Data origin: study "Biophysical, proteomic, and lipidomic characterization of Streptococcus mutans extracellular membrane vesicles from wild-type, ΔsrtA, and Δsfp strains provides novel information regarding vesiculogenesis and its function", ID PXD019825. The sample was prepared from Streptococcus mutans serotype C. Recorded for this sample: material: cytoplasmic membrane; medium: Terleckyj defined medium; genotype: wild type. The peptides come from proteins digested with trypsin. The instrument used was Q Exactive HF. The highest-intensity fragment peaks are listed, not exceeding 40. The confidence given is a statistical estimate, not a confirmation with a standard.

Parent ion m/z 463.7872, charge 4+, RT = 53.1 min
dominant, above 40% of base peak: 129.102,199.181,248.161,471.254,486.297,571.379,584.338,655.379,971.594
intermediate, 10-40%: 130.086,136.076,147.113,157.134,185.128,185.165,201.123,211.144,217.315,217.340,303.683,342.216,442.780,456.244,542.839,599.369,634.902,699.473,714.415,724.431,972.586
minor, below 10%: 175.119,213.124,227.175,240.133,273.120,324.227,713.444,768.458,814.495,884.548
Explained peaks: y1 147.113, y2 248.161, y5 571.379, y6 699.473, y8 884.548, y8^2 442.780, y9 971.594, y9^2 486.297, y10^2 542.839, y12^2 634.902, b4 342.216, b5 471.254, b6 584.338, b7 655.379, b8 768.458, y1-H2O 129.102, y1-NH3 130.086, LA-CO internal 157.134, LA internal 185.128, LI-CO internal 199.181, IS internal 201.123, PL internal 211.144, LI internal 227.175, SGQ internal 273.120, PLI internal 324.227
Potential peptides:
1) KAAAELALISGQKPLITK - almost certain, 99%
Modified residues: none
Precursor mass error: +0.2 ppm
Intensity explained: 79%
Order not fixed by the main ion series: K1-A4, G11-Q12, P14-I16